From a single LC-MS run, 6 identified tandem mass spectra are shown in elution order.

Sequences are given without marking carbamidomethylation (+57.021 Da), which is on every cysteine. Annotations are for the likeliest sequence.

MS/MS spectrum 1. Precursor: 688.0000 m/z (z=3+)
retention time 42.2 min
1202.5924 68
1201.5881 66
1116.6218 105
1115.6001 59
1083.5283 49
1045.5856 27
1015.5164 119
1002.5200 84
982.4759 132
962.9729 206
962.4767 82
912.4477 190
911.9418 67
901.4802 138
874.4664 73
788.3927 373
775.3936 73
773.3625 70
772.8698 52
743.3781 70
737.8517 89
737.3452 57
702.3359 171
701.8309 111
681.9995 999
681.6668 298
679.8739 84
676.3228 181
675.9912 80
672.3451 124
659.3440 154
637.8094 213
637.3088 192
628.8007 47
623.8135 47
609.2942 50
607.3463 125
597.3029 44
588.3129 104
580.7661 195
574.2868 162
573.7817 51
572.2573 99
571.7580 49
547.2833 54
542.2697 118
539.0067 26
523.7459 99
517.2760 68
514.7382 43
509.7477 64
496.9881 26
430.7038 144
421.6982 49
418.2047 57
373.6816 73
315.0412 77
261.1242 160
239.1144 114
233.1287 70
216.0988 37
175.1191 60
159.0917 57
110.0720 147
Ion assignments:
  175.1191 y1+ +R
  418.2047 y3+ +QD
  517.2760 y4+ +V
  588.3129 y5+ +A
  659.3440 y6+ +A
  788.3927 y7+ +E
  901.4802 y8+ +I
  1015.5164 y9+ +N
  1201.5881 y10+ +W
  911.9418 y15++
  962.4767 y16++ +T
  239.1144 b2+ +HT
  609.2942 b5+ +LEQ
  373.6816 b6++ +H
  430.7038 b7++ +N
  523.7459 b8++ +W
  580.7661 b9++ +N
  637.3088 b10++ +I
  701.8309 b11++ +E
  737.3452 b12++ +A
  772.8698 b13++ +A
  421.6982 b7-H2O++
  514.7382 b8-H2O++
  571.7580 b9-H2O++
  572.2573 b9-NH3++
  628.8007 b10-NH3++
  681.6668 precursor-H2O+++
  681.9995 precursor-NH3+++
  110.0720 imm H
  159.0917 imm W
  637.8094 b10++ 13C
  702.3359 b11++ 13C
  737.8517 b12++ 13C
  912.4477 y15++ 13C
  962.9729 y16++ 13C
  1202.5924 y10+ 13C
Leading candidate: HTLEQHNWNIEAAVQDR via the M+1 peak 90%
Mods: none | Bonds covered: 13 of 16 | Species: Homo sapiens | Precursor neutral mass: 2060.978 Da (M+1 peak)

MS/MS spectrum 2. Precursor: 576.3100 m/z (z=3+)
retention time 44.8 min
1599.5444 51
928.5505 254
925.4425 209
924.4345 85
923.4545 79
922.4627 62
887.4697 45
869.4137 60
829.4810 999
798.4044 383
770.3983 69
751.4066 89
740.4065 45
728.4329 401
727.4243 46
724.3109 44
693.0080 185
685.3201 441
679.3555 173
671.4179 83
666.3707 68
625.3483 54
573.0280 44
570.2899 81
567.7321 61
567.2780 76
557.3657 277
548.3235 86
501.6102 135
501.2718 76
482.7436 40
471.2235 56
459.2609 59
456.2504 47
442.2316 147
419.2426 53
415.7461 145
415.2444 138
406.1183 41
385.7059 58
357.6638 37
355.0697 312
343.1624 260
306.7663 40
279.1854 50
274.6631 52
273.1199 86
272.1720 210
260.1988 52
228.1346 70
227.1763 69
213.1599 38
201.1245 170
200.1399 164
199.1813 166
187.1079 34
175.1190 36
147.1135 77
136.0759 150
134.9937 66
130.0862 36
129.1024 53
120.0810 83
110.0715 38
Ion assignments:
  147.1135 y1+ +K
  260.1988 y2+ +I
  557.3657 y5+ +PTV
  279.1854 y5++
  671.4179 y6+ +N
  728.4329 y7+ +G
  829.4810 y8+ +T
  415.2444 y8++
  928.5505 y9+ +V
  343.1624 b3+ +VDQ
  442.2316 b4+ +V
  570.2899 b5+ +Q
  685.3201 b6+ +D
  798.4044 b7+ +I
  129.1024 y1-H2O+
  130.0862 y1-NH3+
  187.1079 a2+
  200.1399 internal-QV-CO
  201.1245 internal-VT
  213.1599 internal-IV
  228.1346 internal-QV
  273.1199 internal-TGN
  456.2504 internal-VQDI
  471.2235 internal-DQVQ
  415.7461 y8++ 13C
Leading candidate: VDQVQDIVTGNPTVIK via the M+1 peak 90%
Mods: none | Bonds covered: 11 of 15 | Species: Homo sapiens | Precursor neutral mass: 1725.908 Da (M+1 peak)

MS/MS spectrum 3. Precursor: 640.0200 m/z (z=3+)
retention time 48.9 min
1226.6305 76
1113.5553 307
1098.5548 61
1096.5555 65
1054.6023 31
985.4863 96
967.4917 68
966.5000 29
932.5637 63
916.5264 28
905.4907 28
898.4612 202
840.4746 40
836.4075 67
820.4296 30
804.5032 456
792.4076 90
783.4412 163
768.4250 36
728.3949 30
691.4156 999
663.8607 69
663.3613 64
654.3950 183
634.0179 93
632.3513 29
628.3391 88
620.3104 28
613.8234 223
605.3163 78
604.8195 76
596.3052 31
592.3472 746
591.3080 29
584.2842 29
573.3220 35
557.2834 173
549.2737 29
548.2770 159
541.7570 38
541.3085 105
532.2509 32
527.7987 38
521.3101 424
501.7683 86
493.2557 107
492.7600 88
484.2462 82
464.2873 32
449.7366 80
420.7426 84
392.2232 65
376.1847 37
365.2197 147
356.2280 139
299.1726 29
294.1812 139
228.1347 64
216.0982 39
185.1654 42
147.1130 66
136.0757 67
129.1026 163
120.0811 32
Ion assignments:
  147.1130 y1+ +K
  294.1812 y2+ +F
  365.2197 y3+ +A
  464.2873 y4+ +V
  521.3101 y5+ +G
  592.3472 y6+ +A
  691.4156 y7+ +V
  804.5032 y8+ +L
  932.5637 y9+ +Q
  356.2280 b3+ +KVQ
  541.3085 b6+ +GGA
  654.3950 b7+ +L
  783.4412 b8+ +E
  392.2232 b8++
  898.4612 b9+ +D
  449.7366 b9++
  985.4863 b10+ +S
  493.2557 b10++
  1113.5553 b11+ +Q
  557.2834 b11++
  1226.6305 b12+ +L
  613.8234 b12++
  663.3613 b13++ +V
  129.1026 y1-H2O+
  967.4917 b10-H2O+
  484.2462 b10-H2O++
  548.2770 b11-H2O++
  604.8195 b12-H2O++
  605.3163 b12-NH3++
  634.0179 precursor-NH3+++
  216.0982 internal-SQ
  228.1347 internal-VQ
  299.1726 internal-GGAL
  120.0811 imm F
  663.8607 b13++ 13C
Leading candidate: KVQGGALEDSQLVAGVAFK via the M+1 peak 90%
Mods: none | Bonds covered: 14 of 18 | Species: Homo sapiens | Precursor neutral mass: 1917.038 Da (M+1 peak)

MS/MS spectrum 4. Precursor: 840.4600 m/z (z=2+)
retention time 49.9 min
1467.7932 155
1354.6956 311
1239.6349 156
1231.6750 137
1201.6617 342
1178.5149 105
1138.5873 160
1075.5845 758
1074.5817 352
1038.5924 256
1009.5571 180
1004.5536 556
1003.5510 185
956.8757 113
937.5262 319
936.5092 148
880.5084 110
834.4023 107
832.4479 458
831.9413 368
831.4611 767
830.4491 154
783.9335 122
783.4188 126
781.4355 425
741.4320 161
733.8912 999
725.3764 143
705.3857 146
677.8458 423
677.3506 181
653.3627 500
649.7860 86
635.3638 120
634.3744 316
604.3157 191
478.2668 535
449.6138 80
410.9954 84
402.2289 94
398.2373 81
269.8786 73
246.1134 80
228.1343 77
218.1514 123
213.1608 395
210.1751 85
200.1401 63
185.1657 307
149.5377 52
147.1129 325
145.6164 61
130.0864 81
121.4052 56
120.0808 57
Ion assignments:
  147.1129 y1+ +K
  218.1514 y2+ +A
  478.2668 y4+ +PY
  634.3744 y5+ +R
  781.4355 y6+ +F
  880.5084 y7+ +V
  1009.5571 y8+ +E
  1138.5873 y9+ +E
  1239.6349 y10+ +T
  677.3506 y11++ +N
  733.8912 y12++ +I
  783.4188 y13++ +V
  213.1608 b2+ +LV
  1201.6617 b10+
  130.0864 y1-NH3+
  200.1401 y2-H2O+
  725.3764 y12-NH3++
  653.3627 b6-NH3+
  185.1657 a2+
  831.4611 precursor-NH3++
  228.1343 internal-IN
  120.0808 imm F
Leading candidate: LVINTEEVFRPYAK via the M+1 peak 90%
Mods: none | Bonds covered: 12 of 13 | Species: Homo sapiens | Precursor neutral mass: 1678.905 Da (M+1 peak)

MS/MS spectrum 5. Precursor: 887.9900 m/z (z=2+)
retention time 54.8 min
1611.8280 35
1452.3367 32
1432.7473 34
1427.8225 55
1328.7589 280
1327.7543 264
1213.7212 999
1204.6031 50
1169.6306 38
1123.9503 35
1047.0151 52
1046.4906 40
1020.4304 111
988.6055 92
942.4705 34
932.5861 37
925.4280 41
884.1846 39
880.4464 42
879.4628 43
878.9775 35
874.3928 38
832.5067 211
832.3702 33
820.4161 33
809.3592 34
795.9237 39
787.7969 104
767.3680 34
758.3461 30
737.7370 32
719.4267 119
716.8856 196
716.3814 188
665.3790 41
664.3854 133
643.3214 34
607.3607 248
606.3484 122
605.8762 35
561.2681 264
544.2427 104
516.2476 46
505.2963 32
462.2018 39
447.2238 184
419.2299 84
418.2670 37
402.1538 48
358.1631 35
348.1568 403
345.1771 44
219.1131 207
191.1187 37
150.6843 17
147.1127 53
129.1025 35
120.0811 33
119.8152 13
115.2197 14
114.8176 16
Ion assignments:
  147.1127 y1+ +K
  418.2670 y4+ +SAI
  505.2963 y5+ +S
  606.3484 y6+ +T
  719.4267 y7+ +L
  832.5067 y8+ +L
  988.6055 y10+ +GV
  1213.7212 y12+ +PQ
  607.3607 y12++
  1327.7543 y13+ +N
  664.3854 y13++
  219.1131 b2+ +AF
  348.1568 b3+ +E
  447.2238 b4+ +V
  561.2681 b5+ +N
  942.4705 b9+
  129.1025 y1-H2O+
  544.2427 b5-NH3+
  925.4280 b9-NH3+
  191.1187 a2+
  419.2299 a4+
  878.9775 precursor-NH3++
  120.0811 imm F
  1328.7589 y13+ 13C
Leading candidate: AFEVNPQGVLLTSSAIK via the M+1 peak 90%
Mods: none | Bonds covered: 11 of 16 | Species: Homo sapiens | Precursor neutral mass: 1773.965 Da (M+1 peak)

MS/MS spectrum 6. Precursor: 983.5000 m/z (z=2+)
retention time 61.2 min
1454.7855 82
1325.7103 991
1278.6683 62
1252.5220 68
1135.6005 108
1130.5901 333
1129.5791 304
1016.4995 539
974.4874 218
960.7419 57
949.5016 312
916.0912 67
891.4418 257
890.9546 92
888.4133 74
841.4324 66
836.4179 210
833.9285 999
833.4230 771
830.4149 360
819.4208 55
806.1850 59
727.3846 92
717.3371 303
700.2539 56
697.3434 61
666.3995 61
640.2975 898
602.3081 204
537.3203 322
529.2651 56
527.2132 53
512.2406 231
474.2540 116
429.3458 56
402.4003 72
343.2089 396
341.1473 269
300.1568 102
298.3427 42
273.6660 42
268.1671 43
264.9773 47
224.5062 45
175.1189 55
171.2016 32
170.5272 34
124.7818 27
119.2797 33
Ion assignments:
  175.1189 y1+ +R
  343.2089 y3+ +PA
  474.2540 y4+ +M
  602.3081 y5+ +Q
  717.3371 y6+ +D
  830.4149 y7+ +L
  1016.4995 y8+ +W
  1129.5791 y9+ +L
  1325.7103 y11+ +PV
  727.3846 y12++ +Q
  833.4230 y14++ +PD
  890.9546 y15++ +D
  300.1568 b3+ +IAD
  512.2406 b5+ +PD
  640.2975 b6+ +Q
  836.4179 b8+ +PV
  949.5016 b9+ +L
  1135.6005 b10+ +W
  974.4874 precursor-NH3++
  341.1473 internal-PDQ
  833.9285 y14++ 13C
  1130.5901 y9+ 13C
Leading candidate: IADPDQPVLWLDQMPAR via the M+1 peak 90%
Mods: none | Bonds covered: 12 of 16 | Species: Homo sapiens | Precursor neutral mass: 1964.985 Da (M+1 peak)

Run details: Material from Homo sapiens was analysed. Protein digestion was performed with trypsin. Fragmentation by HCD.